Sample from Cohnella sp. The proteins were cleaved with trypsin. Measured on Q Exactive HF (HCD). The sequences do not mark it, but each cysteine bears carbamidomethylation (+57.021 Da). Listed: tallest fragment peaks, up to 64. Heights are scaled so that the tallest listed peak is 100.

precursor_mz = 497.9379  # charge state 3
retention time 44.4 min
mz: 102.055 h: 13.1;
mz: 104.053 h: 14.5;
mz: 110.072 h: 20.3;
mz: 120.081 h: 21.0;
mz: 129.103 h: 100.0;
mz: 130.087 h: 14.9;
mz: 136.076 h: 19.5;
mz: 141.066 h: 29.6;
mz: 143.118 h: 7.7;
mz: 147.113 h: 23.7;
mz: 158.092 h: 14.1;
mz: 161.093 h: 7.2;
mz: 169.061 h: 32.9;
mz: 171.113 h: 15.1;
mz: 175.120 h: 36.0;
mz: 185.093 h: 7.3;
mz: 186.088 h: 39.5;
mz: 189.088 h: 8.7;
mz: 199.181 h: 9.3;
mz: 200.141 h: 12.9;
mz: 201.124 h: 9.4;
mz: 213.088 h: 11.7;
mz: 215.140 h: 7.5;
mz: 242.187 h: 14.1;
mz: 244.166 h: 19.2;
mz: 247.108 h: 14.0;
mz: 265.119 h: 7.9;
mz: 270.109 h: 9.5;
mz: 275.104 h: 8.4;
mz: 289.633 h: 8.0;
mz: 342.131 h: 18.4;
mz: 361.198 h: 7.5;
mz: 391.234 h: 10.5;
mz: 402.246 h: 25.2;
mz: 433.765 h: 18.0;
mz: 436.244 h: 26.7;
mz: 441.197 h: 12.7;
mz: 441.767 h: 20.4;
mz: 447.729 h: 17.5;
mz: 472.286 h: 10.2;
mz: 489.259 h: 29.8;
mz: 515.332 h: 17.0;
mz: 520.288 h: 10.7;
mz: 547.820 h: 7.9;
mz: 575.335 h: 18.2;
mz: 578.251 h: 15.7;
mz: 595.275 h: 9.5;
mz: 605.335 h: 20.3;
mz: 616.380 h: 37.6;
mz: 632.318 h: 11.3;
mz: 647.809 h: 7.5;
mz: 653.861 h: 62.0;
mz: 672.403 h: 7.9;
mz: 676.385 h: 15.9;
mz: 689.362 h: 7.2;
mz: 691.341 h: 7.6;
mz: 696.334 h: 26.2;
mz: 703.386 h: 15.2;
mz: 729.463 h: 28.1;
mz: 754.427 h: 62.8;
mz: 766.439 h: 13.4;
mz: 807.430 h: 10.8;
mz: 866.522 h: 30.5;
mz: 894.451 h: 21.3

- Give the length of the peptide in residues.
  14 residues.

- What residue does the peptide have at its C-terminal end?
  Arginine, R.

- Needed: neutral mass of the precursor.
  Computed: 1490.792 Da. Method: (m/z − 1.00728) × 3.

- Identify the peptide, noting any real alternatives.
    ANPDEVHLTIGAVR (prob. 99%)

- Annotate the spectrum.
  imm. E: 102.06
imm. H: 110.07
a2: 158.09
b2-17: 169.06
y1: 175.12
b2: 186.09
internal PDE: 342.13
y4: 402.25
y8^2: 433.77
y12^3: 436.24
internal PDEV: 441.20
y5: 515.33
y10^2: 547.82
y11^2: 605.34
y6: 616.38
y12^2: 653.86
internal PDEVHL: 691.34
y7: 729.46
y8: 866.52